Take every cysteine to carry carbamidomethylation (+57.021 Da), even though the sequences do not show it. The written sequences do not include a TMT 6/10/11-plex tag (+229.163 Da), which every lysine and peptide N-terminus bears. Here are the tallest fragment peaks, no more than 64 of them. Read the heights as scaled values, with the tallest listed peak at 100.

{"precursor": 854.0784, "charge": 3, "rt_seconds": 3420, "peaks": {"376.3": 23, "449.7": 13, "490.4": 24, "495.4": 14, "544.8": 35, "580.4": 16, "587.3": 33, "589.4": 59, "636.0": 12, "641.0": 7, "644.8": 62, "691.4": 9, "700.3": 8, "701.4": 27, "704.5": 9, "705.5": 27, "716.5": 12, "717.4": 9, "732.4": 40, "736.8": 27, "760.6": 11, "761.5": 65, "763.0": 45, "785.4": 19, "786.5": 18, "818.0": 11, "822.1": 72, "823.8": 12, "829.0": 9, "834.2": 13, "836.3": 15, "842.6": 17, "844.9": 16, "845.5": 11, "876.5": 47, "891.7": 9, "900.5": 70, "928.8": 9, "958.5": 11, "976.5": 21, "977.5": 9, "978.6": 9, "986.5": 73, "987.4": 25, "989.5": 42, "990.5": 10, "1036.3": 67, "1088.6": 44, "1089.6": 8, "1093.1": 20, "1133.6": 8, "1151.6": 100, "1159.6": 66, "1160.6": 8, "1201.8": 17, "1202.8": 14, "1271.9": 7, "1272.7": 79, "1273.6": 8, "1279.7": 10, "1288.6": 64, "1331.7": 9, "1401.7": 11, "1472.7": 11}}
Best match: NQDECIVALHDCN(deam)GDVNK (99%)
Formula: C99[13C]8H172N28[15N]2O38S2; Monoisotopic mass: 2559.2099 Da; Error: +1.3 ppm; Explained intensity: 71%; Bond coverage: 14 of 17; Organism: Homo sapiens; Neutral mass: 2559.213 Da
Peak assignments:
- y1, 376.3
- y2, 490.4
- b7^2, 544.8
- b3, 587.3
- y3, 589.4
- y9^2, 644.8
- y10^2, 701.4
- y4, 704.5
- b10^2, 705.5
- b4, 716.5
- y11^2, 736.8
- y5, 761.5
- b11^2, 763.0
- y6, 876.5
- b13-H2O^2, 891.7
- b13^2, 900.5
- b14^2, 928.8
- b15^2, 986.5
- b6, 989.5
- b6 iso1, 990.5
- b16^2 or y7, 1036.3
- b7, 1088.6
- b7 iso1, 1089.6
- b17^2, 1093.1
- y8-H2O, 1133.6
- y8, 1151.6
- b8, 1159.6
- b8 iso1, 1160.6
- b9, 1272.7
- b9 iso1, 1273.6
- y9, 1288.6
- y10, 1401.7
- y11, 1472.7

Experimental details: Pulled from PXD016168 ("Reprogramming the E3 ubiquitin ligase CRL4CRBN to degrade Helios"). Species sampled: Homo sapiens. Sample conditions: run type: fraction series; strain: Jurkat; material: cells; health: T-cell acute lymphoblastic leukemia cell line; time: 4 hours; tmt channels: vehicle (DMSO) x3, ALV1 1 µM, ALV2 1 µM; fraction: 8. enzyme=trypsin. Recorded with CID fragmentation (instrument: Orbitrap Fusion Lumos). Fragments were measured at unit resolution, so match them within 0.5 m/z.